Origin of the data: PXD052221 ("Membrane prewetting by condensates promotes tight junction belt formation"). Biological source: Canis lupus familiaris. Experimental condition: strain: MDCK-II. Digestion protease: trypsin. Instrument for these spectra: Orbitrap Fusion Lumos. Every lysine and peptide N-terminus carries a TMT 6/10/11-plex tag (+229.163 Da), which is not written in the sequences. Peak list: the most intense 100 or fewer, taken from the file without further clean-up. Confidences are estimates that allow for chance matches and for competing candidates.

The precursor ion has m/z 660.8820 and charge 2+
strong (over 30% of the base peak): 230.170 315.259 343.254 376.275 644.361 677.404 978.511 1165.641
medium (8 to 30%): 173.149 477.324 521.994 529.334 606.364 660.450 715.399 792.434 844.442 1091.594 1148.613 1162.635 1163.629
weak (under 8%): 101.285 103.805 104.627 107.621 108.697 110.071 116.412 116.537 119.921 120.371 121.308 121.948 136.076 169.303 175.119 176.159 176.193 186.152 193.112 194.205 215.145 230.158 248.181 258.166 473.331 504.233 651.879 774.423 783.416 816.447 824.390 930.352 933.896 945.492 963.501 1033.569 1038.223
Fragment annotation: 230.170 tag ion | 315.259 a1 | 343.254 b1 | 376.275 y1 | 477.324 y2 | 529.334 b2 | 606.364 y3 | 644.361 b3 | 651.879 precursor-H2O²⁺ | 677.404 y4 | 715.399 b4 | 774.423 y5-H2O | 792.434 y5 | 816.447 a5 | 844.442 b5 | 945.492 b6 | 978.511 y6
Peptide: IWDAETK
Probability correct: 99%
PTMs: only the fixed ones
Chemical formula: C55[13C]8H99N11[15N]2O17
Error: +0.3 ppm
Explained intensity: 62%
Protein match: Gem-associated protein 5 (GEMIN5, A0A8C0N1W9)
Residues: 93-99
Measured neutral mass: 1319.749 Da
Order not fixed by the main ion series: none